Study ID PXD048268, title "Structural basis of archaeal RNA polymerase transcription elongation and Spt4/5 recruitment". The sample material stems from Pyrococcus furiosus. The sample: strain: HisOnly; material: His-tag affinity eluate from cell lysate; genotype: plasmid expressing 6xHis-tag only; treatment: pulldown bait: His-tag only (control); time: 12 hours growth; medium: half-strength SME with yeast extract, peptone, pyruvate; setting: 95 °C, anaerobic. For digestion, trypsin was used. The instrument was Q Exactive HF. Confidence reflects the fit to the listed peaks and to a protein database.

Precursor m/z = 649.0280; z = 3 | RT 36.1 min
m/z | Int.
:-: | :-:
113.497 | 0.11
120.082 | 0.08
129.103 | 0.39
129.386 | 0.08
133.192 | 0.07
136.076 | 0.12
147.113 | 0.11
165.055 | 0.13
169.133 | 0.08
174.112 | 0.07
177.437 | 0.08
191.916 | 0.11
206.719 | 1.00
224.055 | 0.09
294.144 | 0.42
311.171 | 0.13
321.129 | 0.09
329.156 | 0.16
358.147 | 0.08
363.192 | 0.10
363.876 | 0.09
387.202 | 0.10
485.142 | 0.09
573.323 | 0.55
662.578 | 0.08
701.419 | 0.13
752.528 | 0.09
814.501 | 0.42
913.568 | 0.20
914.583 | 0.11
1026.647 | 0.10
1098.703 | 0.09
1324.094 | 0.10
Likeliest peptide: NPVSGEYTAIVIKPISEK
How sure: 90%
Not ruled out: none in contention
Modifications: none
Formula: C88H145N21O28
Monoisotopic mass: 1944.0568 Da
Precursor mass error: +2.8 ppm
Explained intensity: 47%
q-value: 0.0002
From protein: tRNA(Met) cytidine acetyltransferase TmcA (tmcA, Q8U3G4)
Residues the ladder does not order: N1-V3, S4-A9, P14-I15, S16-E17
What each peak is: 129.103 -> y1-H2O | 136.076 -> imm Y | 147.113 -> y1 | 294.144 -> b3-NH3 | 311.171 -> b3 | 363.192 -> y3 | 573.323 -> y5 | 701.419 -> y6 | 814.501 -> y7 | 913.568 -> y8 | 1026.647 -> y9